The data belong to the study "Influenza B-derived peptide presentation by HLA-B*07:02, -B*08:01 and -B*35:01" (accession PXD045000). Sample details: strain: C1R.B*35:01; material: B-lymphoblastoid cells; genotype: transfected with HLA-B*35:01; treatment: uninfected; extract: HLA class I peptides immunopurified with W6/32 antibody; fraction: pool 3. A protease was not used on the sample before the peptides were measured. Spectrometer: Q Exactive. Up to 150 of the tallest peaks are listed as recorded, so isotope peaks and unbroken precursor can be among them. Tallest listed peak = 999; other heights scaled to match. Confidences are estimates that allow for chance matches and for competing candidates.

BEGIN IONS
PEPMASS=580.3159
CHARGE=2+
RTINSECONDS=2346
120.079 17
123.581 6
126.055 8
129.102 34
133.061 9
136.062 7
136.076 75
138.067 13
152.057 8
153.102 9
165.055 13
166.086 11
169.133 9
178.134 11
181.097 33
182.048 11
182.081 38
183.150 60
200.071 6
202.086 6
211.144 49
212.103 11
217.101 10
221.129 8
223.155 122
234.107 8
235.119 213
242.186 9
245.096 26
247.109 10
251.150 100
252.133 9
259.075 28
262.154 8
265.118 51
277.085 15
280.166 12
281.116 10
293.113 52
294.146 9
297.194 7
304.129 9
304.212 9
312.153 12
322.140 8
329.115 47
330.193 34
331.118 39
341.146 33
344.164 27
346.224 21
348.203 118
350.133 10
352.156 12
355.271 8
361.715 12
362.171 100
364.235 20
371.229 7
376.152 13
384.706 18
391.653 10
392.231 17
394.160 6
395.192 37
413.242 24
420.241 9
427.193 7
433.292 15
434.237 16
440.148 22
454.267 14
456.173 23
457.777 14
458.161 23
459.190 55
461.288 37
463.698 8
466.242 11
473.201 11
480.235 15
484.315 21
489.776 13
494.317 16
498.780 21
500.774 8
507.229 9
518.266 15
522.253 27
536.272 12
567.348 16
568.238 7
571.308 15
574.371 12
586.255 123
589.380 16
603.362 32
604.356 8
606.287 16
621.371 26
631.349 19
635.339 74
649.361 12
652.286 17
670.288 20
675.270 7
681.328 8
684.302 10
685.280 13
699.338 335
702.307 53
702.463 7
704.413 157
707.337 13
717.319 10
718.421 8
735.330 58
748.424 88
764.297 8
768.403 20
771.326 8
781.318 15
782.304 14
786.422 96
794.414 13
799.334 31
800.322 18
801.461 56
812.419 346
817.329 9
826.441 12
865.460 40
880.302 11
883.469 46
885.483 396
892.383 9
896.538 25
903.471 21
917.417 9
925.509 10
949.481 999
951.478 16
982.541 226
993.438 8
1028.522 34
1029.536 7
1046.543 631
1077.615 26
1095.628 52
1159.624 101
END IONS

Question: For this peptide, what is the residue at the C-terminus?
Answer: Tyrosine (Y)

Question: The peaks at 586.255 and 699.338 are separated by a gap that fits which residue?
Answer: With a residue mass of 113.084, leucine or isoleucine (L/I) matches the gap of 113.083.

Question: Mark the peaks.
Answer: 182.081 (y1), 329.115 (y2), 458.161 (y3), 586.255 (y4), 699.338 (y5), 812.419 (y6), 949.481 (y7), 1046.543 (y8), 211.144 (b2), 348.203 (b3), 461.288 (b4), 574.371 (b5), 702.463 (b6), 489.776 (b8^2), 265.118 (y2-CH4SO), 394.160 (y3-CH4SO), 440.148 (y3-H2O), 522.253 (y4-CH4SO), 568.238 (y4-H2O), 635.339 (y5-CH4SO), 681.328 (y5-H2O), 748.424 (y6-CH4SO), 794.414 (y6-H2O), 885.483 (y7-CH4SO), 466.242 (y7-H2O^2), 982.541 (y8-CH4SO), 1028.522 (y8-H2O), 330.193 (b3-H2O), 183.150 (a2), 433.292 (a4), 571.308 (parent-H2O^2), 1159.624 (parent), 223.155 (internal HI-CO), 235.119 (internal PH), 242.186 (internal LK), 251.150 (internal HI), 259.075 (internal EM[+15.9949]-H2O), 277.085 (internal EM[+15.9949]), 355.271 (internal ILK), 364.235 (internal HIL), 371.229 (internal LKE), 484.315 (internal ILKE), 518.266 (internal LKEM[+15.9949]), 589.380 (internal PHILK), 718.421 (internal PHILKE), 136.076 (imm(Y))

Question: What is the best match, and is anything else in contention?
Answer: IPHILKEM[+15.9949]Y - very strong, 99%

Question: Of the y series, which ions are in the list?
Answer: y1, y2, y3, y4, y5, y6, y7 and y8.

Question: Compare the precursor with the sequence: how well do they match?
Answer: Error +5.6 ppm vs. calculated m/z 580.3126.

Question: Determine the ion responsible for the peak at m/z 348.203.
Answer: m/z 348.203 is identified as b3, representing the first 3 residues (IPH), charge 1+.